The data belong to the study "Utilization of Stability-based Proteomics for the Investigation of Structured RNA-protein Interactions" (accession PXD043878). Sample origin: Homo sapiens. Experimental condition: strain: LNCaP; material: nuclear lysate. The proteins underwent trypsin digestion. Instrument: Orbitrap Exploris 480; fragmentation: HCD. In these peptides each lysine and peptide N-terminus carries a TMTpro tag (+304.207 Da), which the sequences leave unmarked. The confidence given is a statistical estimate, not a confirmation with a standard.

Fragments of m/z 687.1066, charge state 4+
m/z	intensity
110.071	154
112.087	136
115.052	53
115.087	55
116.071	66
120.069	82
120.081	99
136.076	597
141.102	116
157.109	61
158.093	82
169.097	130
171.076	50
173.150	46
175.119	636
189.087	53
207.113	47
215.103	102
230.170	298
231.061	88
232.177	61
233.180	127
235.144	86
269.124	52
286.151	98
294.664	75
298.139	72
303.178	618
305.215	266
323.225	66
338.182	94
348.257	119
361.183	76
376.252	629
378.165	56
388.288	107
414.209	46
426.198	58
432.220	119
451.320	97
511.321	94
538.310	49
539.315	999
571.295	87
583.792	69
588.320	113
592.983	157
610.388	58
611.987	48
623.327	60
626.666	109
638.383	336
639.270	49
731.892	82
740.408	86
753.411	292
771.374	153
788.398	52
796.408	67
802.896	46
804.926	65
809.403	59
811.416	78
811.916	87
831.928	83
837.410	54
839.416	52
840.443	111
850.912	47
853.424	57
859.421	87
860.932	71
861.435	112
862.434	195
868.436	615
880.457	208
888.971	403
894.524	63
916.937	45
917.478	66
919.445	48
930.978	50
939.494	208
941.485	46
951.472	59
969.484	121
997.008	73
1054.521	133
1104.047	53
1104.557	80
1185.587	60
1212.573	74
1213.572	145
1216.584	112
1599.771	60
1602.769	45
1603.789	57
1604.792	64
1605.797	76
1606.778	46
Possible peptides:
  AYVDDTPAEQMKAEREQR: 99%
Mass error: -2.8 ppm
Backbone bonds with an ion: 14 of 17
From protein: Bifunctional glutamate/proline--tRNA ligase (EPRS1, P07814)
Position in protein: 289-306
Measured neutral mass: 2744.397 Da
Residues the ladder does not order: Q10-K12, A13-E14
Explained peaks: 539.315 (b2), 175.119 (y1), 376.252 (b1), 303.178 (y2), 868.436 (b5), 136.076 (imm Y), 888.971 (y12++), 638.383 (b3), 753.411 (b4), 305.215 (tag ion), 939.494 (y13++), 880.457 (y12-NH3++), 592.983 (y12+++), 771.374 (y6-NH3), 112.087 (imm R-NH3), 1054.521 (y15++), 169.097 (int(PA)), 969.484 (b6), 348.257 (a1), 432.220 (y3), 141.102 (int(PA-CO)), 588.320 (y4), 840.443 (y11++), 626.666 (y13+++), 215.103 (int(VD)), 286.151 (y2-NH3), 511.321 (a2), 231.061 (int(DD)), 571.295 (y4-NH3), 740.408 (y9++), 831.928 (y11-NH3++), 731.892 (y9-NH3++), 158.093 (y1-NH3), 1104.557 (y16++ isotope), 294.664 (y4++), 997.008 (y14++), 298.139 (int(PAE)), 796.408 (y10-NH3++), 804.926 (y10++), 157.109 (y1-H2O), 1185.587 (y17++), 951.472 (b6-H2O), 426.198 (int(PAEQ)), 610.388 (a3), 378.165 (int(YVD)), 1104.047 (y16++), 788.398 (y6), 930.978 (y13-NH3++), 941.485 (a6), 414.209 (y3-H2O)